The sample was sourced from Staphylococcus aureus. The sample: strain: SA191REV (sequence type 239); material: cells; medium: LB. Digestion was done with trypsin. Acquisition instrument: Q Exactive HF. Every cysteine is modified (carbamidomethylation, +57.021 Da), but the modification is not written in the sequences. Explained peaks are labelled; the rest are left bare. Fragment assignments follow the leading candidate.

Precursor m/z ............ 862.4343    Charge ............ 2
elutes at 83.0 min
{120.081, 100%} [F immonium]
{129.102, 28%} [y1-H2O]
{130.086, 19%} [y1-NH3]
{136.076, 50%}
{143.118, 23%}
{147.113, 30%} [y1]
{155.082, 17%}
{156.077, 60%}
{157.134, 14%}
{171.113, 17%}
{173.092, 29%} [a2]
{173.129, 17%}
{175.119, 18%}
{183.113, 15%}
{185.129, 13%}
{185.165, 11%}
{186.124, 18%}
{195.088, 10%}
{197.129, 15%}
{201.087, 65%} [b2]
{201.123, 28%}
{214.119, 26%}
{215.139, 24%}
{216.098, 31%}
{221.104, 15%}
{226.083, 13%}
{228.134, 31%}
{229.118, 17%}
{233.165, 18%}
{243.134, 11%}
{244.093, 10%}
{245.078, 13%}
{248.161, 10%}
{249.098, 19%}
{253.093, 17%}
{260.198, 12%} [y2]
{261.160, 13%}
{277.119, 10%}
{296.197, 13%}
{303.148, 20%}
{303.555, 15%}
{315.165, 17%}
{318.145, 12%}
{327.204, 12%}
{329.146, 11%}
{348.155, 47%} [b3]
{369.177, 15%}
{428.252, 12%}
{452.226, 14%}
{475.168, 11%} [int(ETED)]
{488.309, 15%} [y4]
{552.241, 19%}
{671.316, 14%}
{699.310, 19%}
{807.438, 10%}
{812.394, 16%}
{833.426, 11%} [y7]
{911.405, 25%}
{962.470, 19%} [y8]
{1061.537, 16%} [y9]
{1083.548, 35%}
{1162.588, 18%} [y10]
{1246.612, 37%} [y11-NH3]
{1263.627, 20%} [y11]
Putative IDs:
#1 AEFLTTVETEDEVIK (confidence 99%)
Molecular formula: C76H122N16O29 | Calculated mass: 1722.8564 Da | Mass error: -1.3 ppm | Matched intensity: 35% | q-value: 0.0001 | Neutral mass: 1722.854 Da | Order not fixed by the main ion series: A1-E2, T9-D11, E12-V13